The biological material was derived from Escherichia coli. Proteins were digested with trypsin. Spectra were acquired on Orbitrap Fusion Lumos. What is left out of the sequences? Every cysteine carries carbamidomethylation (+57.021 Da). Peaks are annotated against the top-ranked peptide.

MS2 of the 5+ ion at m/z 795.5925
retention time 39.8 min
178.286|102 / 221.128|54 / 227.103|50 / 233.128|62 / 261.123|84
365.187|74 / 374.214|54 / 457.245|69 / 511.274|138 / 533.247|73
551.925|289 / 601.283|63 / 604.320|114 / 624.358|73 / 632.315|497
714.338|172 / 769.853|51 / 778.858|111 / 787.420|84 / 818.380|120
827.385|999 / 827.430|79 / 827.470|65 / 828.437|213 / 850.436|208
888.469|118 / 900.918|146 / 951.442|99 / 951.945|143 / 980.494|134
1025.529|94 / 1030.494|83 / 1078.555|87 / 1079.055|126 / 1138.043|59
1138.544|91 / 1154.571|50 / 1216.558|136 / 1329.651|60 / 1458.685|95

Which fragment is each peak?
y14++ 827.385, b5 632.315, y14+++ 551.925, b7 828.437, b15++ 850.436, y12++ 714.338, y15++ 900.918, y16++ 13C 951.945, y4 511.274, b11 1216.558, b17++ 980.494, b19-NH3++ 1079.055, y14-H2O++ 818.380, y7 888.469, a5 604.320, y13++ 778.858, y16++ 951.442, b13 1458.685, y8 1025.529, y19++ 13C 1138.544, b19-H2O++ 1078.555, y6 787.420, int. PY 261.123, b9 1030.494, b6++ 365.187, b4 533.247, y5 624.358, int. PY-CO 233.128, b12 1329.651, y19++ 1138.043, y3 374.214, y13-H2O++ 769.853, int. PE 227.103, y9 1154.571

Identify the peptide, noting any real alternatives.
DRFNVPVSDADIEKLPYITFPEGSEEHTYLHAQR
Match probability: 99%

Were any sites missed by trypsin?
Number missed: 2, directly after R2 and K14.

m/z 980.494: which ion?
The identity of the m/z 980.494 peak is b17++: the first 17 residues (DRFNVPVSDADIEKLPY), charge 2+.